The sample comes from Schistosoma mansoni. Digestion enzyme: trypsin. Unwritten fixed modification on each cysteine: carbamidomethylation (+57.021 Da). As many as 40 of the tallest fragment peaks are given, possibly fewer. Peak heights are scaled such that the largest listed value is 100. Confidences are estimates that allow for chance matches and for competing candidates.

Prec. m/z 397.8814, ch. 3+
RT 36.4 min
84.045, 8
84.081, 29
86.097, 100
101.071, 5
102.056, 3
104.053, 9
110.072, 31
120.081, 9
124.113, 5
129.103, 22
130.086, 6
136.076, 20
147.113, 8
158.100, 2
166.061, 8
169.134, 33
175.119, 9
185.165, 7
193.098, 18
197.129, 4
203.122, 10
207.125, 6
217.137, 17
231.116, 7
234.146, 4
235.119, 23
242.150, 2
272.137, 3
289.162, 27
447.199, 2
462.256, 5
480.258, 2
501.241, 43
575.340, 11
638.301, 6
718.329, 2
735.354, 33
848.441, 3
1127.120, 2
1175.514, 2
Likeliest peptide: LMVLPHPDNR
Reliability: 99%
Modifications: none; Precursor error: -0.5 ppm; Bond coverage: 6 of 9; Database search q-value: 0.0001; Taxon: Schistosoma mansoni; Stretches of unproven order: L1-V3, P7-D8
Annotation: 86.097: imm(L/I), 104.053: imm(M), 110.072: imm(H), 175.119: y1, 203.122: int(MV-CO), 207.125: int(PH-CO), 217.137: a2, 231.116: int(MV), 235.119: int(PH), 272.137: y2-NH3, 289.162: y2, 447.199: int(PHPD), 501.241: y4, 638.301: y5, 718.329: y6-NH3, 735.354: y6, 848.441: y7